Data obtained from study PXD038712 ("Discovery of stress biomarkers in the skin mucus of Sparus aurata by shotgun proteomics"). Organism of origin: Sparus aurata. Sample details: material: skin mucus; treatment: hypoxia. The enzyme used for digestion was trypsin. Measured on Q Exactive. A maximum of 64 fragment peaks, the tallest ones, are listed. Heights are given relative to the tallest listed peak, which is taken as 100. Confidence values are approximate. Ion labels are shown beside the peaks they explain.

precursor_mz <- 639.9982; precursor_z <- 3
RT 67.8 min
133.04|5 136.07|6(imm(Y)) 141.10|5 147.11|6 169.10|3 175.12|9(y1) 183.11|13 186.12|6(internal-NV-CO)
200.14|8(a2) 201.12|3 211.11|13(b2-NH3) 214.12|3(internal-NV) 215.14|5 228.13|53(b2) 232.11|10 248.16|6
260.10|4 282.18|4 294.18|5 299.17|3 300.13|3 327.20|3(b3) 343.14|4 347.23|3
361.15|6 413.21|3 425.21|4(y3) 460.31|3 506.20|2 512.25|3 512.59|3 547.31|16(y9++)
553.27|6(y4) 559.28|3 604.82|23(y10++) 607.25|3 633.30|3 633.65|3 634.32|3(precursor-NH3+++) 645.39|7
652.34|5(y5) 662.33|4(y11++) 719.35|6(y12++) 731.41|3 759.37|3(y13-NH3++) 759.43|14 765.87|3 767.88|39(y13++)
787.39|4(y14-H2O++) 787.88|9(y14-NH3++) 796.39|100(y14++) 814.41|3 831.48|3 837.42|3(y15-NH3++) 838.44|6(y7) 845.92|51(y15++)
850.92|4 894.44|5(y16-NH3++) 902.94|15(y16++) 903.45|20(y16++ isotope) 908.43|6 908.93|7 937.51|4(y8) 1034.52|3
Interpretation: LNVGPNDDRVSVVQYSR (very strong)
Modifications: none | Error: +1.2 ppm | Explained intensity: 72% | Bonds covered: 14 of 16 | Order taken from the database: S11-V12, Y15-S16